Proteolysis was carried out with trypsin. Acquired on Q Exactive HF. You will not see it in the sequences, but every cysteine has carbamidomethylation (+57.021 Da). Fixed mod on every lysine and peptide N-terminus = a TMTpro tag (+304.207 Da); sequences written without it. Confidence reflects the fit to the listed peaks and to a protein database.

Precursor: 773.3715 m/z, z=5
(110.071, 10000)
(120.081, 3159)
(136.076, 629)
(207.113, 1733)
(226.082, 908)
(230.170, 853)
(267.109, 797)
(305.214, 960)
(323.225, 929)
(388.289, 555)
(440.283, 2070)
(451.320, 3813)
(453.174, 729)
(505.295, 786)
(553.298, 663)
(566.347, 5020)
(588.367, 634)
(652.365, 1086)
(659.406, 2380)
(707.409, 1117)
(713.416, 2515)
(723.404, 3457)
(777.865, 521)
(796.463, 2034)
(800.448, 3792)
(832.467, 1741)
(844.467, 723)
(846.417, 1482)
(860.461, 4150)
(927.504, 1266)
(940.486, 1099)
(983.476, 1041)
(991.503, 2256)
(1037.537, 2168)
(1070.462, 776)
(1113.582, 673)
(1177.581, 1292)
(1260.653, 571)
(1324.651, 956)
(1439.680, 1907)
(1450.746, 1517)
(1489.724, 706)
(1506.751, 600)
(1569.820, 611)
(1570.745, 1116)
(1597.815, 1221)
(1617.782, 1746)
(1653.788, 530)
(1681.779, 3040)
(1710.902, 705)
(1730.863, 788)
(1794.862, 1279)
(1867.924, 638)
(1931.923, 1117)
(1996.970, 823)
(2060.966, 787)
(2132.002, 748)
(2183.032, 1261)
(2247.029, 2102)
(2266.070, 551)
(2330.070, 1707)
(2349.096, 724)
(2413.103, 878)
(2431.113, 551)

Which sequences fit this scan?
1. M[Oxidation]TVAHMWFDNQIHEADTTENQSGVSFDK, near certain

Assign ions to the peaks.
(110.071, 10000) Imm-H
(120.081, 3159) Imm-F
(136.076, 629) ?
(207.113, 1733) ?
(226.082, 908) ?
(230.170, 853) ?
(267.109, 797) internal-HE
(305.214, 960) tag ion
(323.225, 929) ?
(388.289, 555) ?
(440.283, 2070) ?
(451.320, 3813) y_1
(453.174, 729) internal-HEAD
(505.295, 786) ?
(553.298, 663) b_2
(566.347, 5020) y_2
(588.367, 634) b_3-CH4SO
(652.365, 1086) b_3
(659.406, 2380) b_4-CH4SO
(707.409, 1117) ?
(713.416, 2515) y_3
(723.404, 3457) b_4
(777.865, 521) ?
(796.463, 2034) b_5-CH4SO
(800.448, 3792) y_4
(832.467, 1741) a_5
(844.467, 723) ?
(846.417, 1482) ?
(860.461, 4150) b_5
(927.504, 1266) b_6-CH4SO
(940.486, 1099) ?
(983.476, 1041) ?
(991.503, 2256) b_6
(1037.537, 2168) ?
(1070.462, 776) ?
(1113.582, 673) b_7-CH4SO
(1177.581, 1292) b_7
(1260.653, 571) b_8-CH4SO
(1324.651, 956) b_8
(1439.680, 1907) b_9
(1450.746, 1517) ?
(1489.724, 706) b_10-CH4SO
(1506.751, 600) ?
(1569.820, 611) ?
(1570.745, 1116) ?
(1597.815, 1221) ?
(1617.782, 1746) b_11-CH4SO
(1653.788, 530) a_11
(1681.779, 3040) b_11
(1710.902, 705) ?
(1730.863, 788) b_12-CH4SO
(1794.862, 1279) b_12
(1867.924, 638) b_13-CH4SO
(1931.923, 1117) b_13
(1996.970, 823) b_14-CH4SO
(2060.966, 787) b_14
(2132.002, 748) b_15
(2183.032, 1261) b_16-CH4SO
(2247.029, 2102) b_16
(2266.070, 551) ?
(2330.070, 1707) b_17-H2O
(2349.096, 724) ?
(2413.103, 878) ?
(2431.113, 551) b_18-H2O

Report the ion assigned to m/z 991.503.
That peak, m/z 991.503, is b_6: the first 6 residues (MTVAHM), charge 1+.